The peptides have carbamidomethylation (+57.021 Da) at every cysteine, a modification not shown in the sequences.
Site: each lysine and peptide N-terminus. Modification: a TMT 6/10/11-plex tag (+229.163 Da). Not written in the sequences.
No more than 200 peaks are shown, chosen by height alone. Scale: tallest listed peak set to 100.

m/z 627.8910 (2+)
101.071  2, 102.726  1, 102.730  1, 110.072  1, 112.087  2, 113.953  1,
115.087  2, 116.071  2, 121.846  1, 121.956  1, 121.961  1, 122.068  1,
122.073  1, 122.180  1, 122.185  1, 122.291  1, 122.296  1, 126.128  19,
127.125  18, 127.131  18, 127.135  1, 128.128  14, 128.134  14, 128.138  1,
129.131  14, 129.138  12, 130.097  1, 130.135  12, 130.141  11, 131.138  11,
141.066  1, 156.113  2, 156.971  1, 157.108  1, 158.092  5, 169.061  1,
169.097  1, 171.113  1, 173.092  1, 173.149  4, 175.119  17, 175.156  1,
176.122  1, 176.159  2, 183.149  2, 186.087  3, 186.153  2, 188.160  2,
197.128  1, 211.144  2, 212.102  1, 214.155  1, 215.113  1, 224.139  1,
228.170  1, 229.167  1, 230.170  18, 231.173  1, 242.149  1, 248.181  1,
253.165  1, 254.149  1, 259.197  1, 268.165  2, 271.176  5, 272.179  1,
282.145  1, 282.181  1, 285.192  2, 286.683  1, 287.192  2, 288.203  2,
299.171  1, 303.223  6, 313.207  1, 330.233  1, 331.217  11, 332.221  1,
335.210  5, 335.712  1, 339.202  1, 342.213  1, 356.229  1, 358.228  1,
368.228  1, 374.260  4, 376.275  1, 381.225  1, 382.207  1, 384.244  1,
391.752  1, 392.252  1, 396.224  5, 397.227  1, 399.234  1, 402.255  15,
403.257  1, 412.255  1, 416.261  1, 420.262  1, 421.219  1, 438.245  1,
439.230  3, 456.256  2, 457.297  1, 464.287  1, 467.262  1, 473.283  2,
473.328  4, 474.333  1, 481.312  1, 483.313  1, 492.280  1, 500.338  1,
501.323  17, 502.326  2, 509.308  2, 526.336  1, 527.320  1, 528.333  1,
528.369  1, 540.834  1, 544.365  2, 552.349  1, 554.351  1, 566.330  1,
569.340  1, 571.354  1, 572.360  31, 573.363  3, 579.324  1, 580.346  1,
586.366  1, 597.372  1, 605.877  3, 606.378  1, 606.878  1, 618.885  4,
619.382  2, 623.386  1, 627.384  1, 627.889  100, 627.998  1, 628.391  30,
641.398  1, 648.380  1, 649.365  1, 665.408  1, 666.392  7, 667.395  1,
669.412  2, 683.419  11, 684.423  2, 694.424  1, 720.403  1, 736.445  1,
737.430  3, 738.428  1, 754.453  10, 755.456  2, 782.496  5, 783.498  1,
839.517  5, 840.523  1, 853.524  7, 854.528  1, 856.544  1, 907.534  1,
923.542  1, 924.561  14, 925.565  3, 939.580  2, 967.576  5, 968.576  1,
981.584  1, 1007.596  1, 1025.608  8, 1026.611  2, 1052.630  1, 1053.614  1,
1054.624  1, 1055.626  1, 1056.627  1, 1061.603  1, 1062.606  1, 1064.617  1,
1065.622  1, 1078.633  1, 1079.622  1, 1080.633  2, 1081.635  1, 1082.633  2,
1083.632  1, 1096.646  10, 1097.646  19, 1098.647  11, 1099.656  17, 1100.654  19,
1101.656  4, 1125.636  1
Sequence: TAVAPLGQLR 99%
PTMs: only the fixed ones; Elemental formula: C53[13C]4H100N15[15N]O15; Calculated mass: 1253.7659 Da; Precursor error: +1.3 ppm; Cleavages seen: 9 of 9; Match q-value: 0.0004; Source protein: Transmembrane protein with metallophosphoesterase domain (Tmppe, A0A8I6A1H4); Protein positions: 257-266; Taxon: Rattus norvegicus; Observed mass: 1253.767 Da
Identified fragments: 627.889: precursor 2+, 572.360: b4, 628.391: precursor 2+ isotope, 126.128: reporter, 127.125: reporter, 230.170: intact tag, 127.131: reporter, 175.119: y1, 501.323: b3, 402.255: b2, 128.134: reporter, 129.131: reporter, 128.128: reporter, 924.561: y9, 130.135: reporter, 129.138: reporter, 130.141: reporter, 131.138: reporter, 331.217: b1, 683.419: y6, 754.453: y7, 853.524: y8, 666.392: y6-NH3, 303.223: a1, 839.517: b7, 967.576: b8, 271.176: y2-NH3, 782.496: b6, 396.224: int PLGQ, 158.092: y1-NH3, 473.328: a3, 618.885: precursor-H2O 2+, 374.260: a2, 186.087: int GQ, 573.363: b4 isotope, 737.430: y7-NH3, 925.565: y9 isotope, 268.165: int VAP, 509.308: int PLGQL, 211.144: int PL, 183.149: int PL-CO, 755.456: y7 isotope, 669.412: b5, 619.382: precursor-H2O 2+ isotope, 101.071: immonium Q, 288.203: y2, 456.256: y4-NH3, 473.283: y4, 544.365: a4, 112.087: immonium R-NH3, 684.423: y6 isotope, 502.326: b3 isotope, 939.580: a8, 968.576: b8 isotope, 299.171: int LGQ, 384.244: b2-H2O, 854.528: y8 isotope, 399.234: y3-NH3, 840.523: b7 isotope, 586.366: y5, 339.202: int AVAP, 783.498: b6 isotope, 667.395: y6-NH3 isotope, 231.173: intact tag isotope, 403.257: b2 isotope, 157.108: y1-H2O, 416.261: y3, 176.122: y1 isotope, 242.149: int QL, 569.340: y5-NH3, 171.113: int AV, 738.428: y7-NH3 isotope, 169.097: int AP, 214.155: int QL-CO, 332.221: b1 isotope, 282.181: int APL, 474.333: a3 isotope, 907.534: y9-NH3, 483.313: b3-H2O, 554.351: b4-H2O, 272.179: y2-NH3 isotope, 412.255: int LGQL, 397.227: int PLGQ isotope, 342.213: y6 2+, 127.135: reporter, 128.138: reporter

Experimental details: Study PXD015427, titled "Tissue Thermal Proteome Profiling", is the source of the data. Species: Rattus norvegicus. Digestion: trypsin. Data were collected with HCD fragmentation on Q Exactive.